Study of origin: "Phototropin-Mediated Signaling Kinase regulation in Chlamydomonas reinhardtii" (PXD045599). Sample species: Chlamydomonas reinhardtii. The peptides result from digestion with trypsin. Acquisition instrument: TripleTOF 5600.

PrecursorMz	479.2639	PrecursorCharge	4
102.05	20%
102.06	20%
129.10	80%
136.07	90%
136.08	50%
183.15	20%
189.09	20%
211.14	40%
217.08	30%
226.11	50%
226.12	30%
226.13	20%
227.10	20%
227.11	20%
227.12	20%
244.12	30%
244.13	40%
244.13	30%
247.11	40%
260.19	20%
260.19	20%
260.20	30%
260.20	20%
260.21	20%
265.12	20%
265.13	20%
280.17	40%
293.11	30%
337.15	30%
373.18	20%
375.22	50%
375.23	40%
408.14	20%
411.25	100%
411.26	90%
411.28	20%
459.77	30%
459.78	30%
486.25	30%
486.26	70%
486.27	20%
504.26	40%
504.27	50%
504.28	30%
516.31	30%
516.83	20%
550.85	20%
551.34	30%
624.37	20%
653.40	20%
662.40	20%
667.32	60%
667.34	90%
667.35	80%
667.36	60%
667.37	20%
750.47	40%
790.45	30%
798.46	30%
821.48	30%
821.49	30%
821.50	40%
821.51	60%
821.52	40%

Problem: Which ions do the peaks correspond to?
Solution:
260.20: y(2)
375.22: y(3)
504.26: y(4)
667.34: y(5)
653.40: b(6)
821.49: b(8)
411.25: b(8)²⁺
459.77: b(9)²⁺
516.31: b(10)²⁺
486.26: y(4)-H2O
244.12: y(4)-NH3²⁺
408.14: internal YED
102.06: imm(E)

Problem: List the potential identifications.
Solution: {"KGLKPEPAPLSEYEDKL": "very high, 99%"}

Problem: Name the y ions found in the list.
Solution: y2, y3, y4 and y5.

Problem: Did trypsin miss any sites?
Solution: Cleavage was missed after K1 and K16, for a total of 2.

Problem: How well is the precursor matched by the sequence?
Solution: The computed m/z is 479.2609; the error is therefore +6.2 ppm.